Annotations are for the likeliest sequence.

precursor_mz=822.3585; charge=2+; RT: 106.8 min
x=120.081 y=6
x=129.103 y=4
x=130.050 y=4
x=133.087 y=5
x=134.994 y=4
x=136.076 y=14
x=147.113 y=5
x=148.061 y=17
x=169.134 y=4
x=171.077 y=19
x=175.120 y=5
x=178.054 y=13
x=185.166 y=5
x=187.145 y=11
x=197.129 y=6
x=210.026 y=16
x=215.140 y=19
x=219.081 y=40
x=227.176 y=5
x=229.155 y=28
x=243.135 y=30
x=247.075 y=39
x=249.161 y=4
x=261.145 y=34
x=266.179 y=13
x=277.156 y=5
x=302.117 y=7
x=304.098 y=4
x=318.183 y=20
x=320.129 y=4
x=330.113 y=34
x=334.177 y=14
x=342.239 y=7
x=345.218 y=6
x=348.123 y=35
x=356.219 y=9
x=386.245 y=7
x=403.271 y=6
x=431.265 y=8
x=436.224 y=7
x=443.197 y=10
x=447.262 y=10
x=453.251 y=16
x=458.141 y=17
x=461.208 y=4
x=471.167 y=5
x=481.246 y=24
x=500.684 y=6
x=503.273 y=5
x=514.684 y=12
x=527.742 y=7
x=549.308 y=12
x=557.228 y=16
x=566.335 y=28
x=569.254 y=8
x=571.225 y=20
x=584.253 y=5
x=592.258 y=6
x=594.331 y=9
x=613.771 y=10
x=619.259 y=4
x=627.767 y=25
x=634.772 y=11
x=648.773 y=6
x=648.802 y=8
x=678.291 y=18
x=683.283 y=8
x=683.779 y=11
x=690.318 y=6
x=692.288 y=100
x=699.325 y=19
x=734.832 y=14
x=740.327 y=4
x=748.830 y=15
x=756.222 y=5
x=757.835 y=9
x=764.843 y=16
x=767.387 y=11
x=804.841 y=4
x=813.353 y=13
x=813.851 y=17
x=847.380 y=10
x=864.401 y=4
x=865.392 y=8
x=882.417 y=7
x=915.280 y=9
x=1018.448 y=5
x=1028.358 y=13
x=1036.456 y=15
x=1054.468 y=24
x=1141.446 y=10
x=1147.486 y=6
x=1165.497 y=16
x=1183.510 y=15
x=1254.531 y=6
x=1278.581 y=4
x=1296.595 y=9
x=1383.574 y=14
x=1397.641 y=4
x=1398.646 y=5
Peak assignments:
148.061,y1 +E
261.145,y2 +I
503.273,y4 +LE
882.417,y7 +D(ca)LI
1054.468,y9 +GD
1183.510,y10 +E
1296.595,y11 +L
1397.641,y12 +T
247.075,b2 +DM
348.123,b3 +T
461.208,b4 +L
915.280,b8
1028.358,b9 +L
1141.446,b10 +I
1254.531,b11 +L
1383.574,b12 +E
130.050,y1-H2O
243.135,y2-H2O
864.401,y7-H2O
1036.456,y9-H2O
1165.497,y10-H2O
1278.581,y11-H2O
330.113,b3-H2O
443.197,b4-H2O
219.081,a2
320.129,a3
813.353,prec-H2O++
813.851,prec-NH3++
356.219,int ILE
1398.646,y12 13C
Candidate: DMTLEGDDLILEIE, carrying a calcium ion in place of two protons (+37.947 Da) at an undetermined site
How sure: good, 90%
From protein: Pyruvate carboxylase, mitochondrial (PC, P11498)
Location: 1165-1178
Taxon: Homo sapiens
Neutral mass: 1642.702 Da

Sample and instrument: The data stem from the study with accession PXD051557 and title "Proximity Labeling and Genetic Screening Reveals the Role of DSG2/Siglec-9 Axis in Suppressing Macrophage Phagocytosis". The biological source of the sample is Homo sapiens. Experimental condition: strain: A375 melanoma cell line; material: cells; extract: streptavidin enrichment of biotinylated proteins. Cleaved with trypsin. The fragmentation method was HCD, and the measurements were made on Q Exactive.